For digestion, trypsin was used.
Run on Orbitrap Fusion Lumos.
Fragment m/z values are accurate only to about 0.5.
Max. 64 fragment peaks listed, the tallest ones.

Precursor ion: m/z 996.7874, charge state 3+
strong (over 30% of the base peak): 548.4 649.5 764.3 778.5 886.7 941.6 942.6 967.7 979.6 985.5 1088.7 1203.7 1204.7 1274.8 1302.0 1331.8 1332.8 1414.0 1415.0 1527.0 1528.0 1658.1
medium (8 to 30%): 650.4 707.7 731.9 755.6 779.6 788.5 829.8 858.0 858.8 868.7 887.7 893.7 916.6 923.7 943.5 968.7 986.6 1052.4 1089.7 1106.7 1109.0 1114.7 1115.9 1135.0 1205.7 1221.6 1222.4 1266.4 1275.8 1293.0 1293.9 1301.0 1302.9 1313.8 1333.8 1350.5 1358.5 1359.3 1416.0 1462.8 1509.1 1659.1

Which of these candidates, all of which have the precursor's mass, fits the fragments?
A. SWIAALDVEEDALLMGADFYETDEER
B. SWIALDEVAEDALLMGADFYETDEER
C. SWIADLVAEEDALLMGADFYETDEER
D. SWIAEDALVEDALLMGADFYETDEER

SWIAEDALVEDALLMGADFYETDEER, choice D. The counts of b and y ions that match are 20 for A, 20 for B, 20 for C and 22 for D.

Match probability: 0.99
Peak labels:
548.4: y4
649.5: y5
650.4: y5 M+1
707.7: b13^2+
764.3: b14^2+
778.5: y6
779.6: y6 M+1
788.5: y13^2+
829.8: b15^2+
868.7: b8-18
886.7: b8
887.7: b8 M+1
893.7: b17^2+
923.7: y7-18
941.6: y7
942.6: y7 M+1
967.7: b9-18
968.7: b9-18 M+1
1052.4: y18^2+
1088.7: y8
1089.7: y8 M+1
1114.7: b10
1115.9: b10 M+1
1203.7: y9
1204.7: y9 M+1
1266.4: y22^2+
1274.8: y10
1275.8: y10 M+1
1301.0: b12
1302.0: y23^2+
1313.8: y11-18
1331.8: y11
1332.8: y11 M+1
1358.5: y24^2+
1414.0: b13
1415.0: b13 M+1
1462.8: y12
1527.0: b14
1528.0: b14 M+1
1658.1: b15
1659.1: b15 M+1